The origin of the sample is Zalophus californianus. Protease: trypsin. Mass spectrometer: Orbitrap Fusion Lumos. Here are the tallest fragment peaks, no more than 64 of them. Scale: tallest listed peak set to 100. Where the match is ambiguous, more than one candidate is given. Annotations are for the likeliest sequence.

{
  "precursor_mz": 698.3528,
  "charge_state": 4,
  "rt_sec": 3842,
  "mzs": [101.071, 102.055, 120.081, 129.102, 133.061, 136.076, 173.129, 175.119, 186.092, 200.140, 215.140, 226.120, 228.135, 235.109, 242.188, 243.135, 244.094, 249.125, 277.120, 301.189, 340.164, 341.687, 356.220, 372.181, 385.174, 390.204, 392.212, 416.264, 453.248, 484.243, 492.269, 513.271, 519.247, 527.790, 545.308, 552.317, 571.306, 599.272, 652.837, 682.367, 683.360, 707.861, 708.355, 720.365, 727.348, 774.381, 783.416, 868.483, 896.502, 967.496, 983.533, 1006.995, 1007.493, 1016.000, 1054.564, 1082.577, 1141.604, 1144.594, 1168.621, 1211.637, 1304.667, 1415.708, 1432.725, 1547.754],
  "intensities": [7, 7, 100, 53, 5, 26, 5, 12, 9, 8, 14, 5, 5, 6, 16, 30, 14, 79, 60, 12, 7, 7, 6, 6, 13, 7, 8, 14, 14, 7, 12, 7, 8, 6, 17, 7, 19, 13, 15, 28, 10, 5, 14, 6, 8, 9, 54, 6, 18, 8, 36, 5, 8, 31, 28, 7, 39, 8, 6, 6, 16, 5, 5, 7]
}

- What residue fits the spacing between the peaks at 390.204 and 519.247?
  They sit 129.043 apart, and that matches glutamate (E) (residue mass 129.043).

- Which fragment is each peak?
  101.071: Q immonium
102.055: E immonium
120.081: F immonium
136.076: Y immonium
175.119: y(1)
215.140: internal IT
242.188: internal LK
243.135: internal EL
244.094: internal DQ
249.125: a(2)
277.120: b(2)
341.687: y(5)^2+
356.220: internal LEL
372.181: internal ELE
385.174: internal PTGE
390.204: b(3)
392.212: y(6)^2+
416.264: y(3)
484.243: internal PTGEV
492.269: y(8)^2+
519.247: b(4)
527.790: y(9)^2+
545.308: y(4)
571.306: y(10)^2+
599.272: internal PTGEVD
652.837: y(11)^2+
682.367: y(5)
707.861: y(12)-H2O^2+
708.355: y(12)-NH3^2+
720.365: y(19)^3+
774.381: y(13)^2+
783.416: y(6)
896.502: y(7)
983.533: y(8)
1006.995: y(18)-H2O^2+
1007.493: y(18)-NH3^2+
1016.000: y(18)^2+
1054.564: y(9)
1141.604: y(10)
1144.594: b(10)
1304.667: y(11)
1415.708: y(12)-NH3
1432.725: y(12)
1547.754: y(13)

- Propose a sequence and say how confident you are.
  FELELKPTGEVDQYSASITHELQR
Reliability: almost certain

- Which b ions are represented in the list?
  b2, b3, b4 and b10.

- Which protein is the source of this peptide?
  Apolipoprotein B-100 isoform X1 (APOB, A0A6J2FF83), residues 997 to 1020.

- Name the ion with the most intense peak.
  The m/z 120.081 peak is F immonium, meaning the immonium ion of phenylalanine.

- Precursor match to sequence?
  The calculated m/z is 698.3541, so the error is -1.8 ppm.